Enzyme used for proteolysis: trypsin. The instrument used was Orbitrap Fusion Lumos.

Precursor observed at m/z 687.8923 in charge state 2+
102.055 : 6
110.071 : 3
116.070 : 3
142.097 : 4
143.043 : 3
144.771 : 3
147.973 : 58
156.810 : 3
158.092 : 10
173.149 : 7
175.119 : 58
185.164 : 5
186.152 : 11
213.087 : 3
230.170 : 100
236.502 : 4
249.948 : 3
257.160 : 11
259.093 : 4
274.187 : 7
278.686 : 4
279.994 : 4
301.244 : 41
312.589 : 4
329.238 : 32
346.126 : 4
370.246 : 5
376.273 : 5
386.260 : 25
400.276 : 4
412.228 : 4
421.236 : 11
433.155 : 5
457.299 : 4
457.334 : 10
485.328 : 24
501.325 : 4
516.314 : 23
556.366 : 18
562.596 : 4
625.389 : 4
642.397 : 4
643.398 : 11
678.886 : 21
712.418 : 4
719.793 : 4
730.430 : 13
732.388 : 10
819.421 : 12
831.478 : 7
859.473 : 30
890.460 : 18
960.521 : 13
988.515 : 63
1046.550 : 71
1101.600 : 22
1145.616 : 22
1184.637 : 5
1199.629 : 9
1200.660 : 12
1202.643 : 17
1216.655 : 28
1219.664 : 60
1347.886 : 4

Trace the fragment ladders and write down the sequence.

The neutral mass calculated from the precursor m/z 687.8923 and charge 2+ is 1373.770 Da.

From the C-terminus, the y series, with water plus one proton (19.018) as its origin:
y1 175.119: +156.101 = R
y2 274.187: +99.068 = V
y4 516.314: +242.127 = a gap that fits E + L/I (order open)
y6 732.388: +216.074 = a gap that fits C + L/I, or D + T, or E + S (order open)
y7 819.421: +87.033 = S
y8 890.460: +71.039 = A
y? 1046.550: +156.090 = a gap that fits R, or G + V (order open)
Step from the final y ion to the whole peptide (MH+): 328.23 = V with the terminal +229.16

b series (read from the N-terminus; start 1.007, a proton):
b1 329.238: +328.231 = V with the terminal +229.16
b2 386.260: +57.022 = G
b3 485.328: +99.068 = V
b4 556.366: +71.038 = A
b5 643.398: +87.032 = S
b6 730.430: +87.032 = S
b7 859.473: +129.043 = E
b8 988.515: +129.042 = E
b9 1101.600: +113.085 = L/I
b10 1200.660: +99.060 = V
From the last b ion to the whole peptide (MH+, less water): 156.11 = R

The spectrum matches [TMT6plex]-VGVASSEELVR, whose calculated mass is 1373.772 Da. Telling L from I takes more than these masses.

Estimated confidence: 99%
Assigned peaks: 102.055: imm. E | 158.092: y1-NH3+ | 175.119: y1+ | 230.170: tag ion | 257.160: y2-NH3+ | 259.093: internal EE | 274.187: y2+ | 301.244: a1+ | 329.238: b1+ | 346.126: internal SEE | 370.246: y3-NH3+ | 386.260: b2+ | 433.155: internal SSEE | 457.334: a3+ | 485.328: b3+ | 516.314: y4+ | 556.366: b4+ | 625.389: b5-H2O+ | 643.398: b5+ | 678.886: precursor-H2O++ | 712.418: b6-H2O+ | 730.430: b6+ | 732.388: y6+ | 819.421: y7+ | 831.478: a7+ | 859.473: b7+ | 890.460: y8+ | 960.521: a8+ | 988.515: b8+ | 1046.550: y10+ | 1101.600: b9+ | 1200.660: b10+